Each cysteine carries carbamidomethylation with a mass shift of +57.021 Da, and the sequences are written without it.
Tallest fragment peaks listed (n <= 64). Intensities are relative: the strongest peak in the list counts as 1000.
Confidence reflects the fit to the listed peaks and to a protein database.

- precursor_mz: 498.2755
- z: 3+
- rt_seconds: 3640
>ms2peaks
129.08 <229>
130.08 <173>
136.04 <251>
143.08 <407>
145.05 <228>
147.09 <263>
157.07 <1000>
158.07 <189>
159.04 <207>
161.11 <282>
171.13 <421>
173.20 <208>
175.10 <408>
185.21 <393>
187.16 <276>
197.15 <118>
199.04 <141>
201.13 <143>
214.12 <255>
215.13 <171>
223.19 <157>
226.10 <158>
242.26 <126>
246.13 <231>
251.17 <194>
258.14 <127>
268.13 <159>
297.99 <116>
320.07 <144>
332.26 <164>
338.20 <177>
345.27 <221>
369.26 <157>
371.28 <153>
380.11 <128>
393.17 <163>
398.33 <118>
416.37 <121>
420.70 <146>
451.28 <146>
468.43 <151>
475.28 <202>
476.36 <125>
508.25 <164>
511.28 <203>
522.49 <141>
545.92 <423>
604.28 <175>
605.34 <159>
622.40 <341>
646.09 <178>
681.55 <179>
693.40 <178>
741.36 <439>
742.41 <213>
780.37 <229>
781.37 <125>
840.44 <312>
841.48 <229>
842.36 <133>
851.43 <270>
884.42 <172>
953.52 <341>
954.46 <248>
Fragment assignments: y_1-H2O (157.07); y_1 (175.10); b_2 (143.08); y_5 (622.40); y_8 (851.43); Y immonium (136.04); y_2 (246.13); y_7 (780.37); y_3 (345.27); y_3^2 (173.20); b_6-H2O (511.28); y_6 (693.40); y_5-H2O (604.28); y_4 (508.25); b_3-H2O (226.10); y_7 M+1 (781.37)
Likeliest peptide: AATLTAIASANYVAR
Probability correct: 99%
Other contenders: nothing close
Molecular formula: C65H109N19O21
Explained intensity: 32%
Cleavages seen: 9 of 14
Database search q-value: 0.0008
Protein: Glycine dehydrogenase (decarboxylating) (gcvP, A0QYF7)
Location: 766-780
Order not shown by the fragments: T3-I7

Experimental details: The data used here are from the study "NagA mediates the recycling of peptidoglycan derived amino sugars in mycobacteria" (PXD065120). Organism(s): Mycolicibacterium smegmatis. Protease: trypsin. Spectrometer: Orbitrap Fusion. The fragment scans are low resolution (about ±0.5 m/z).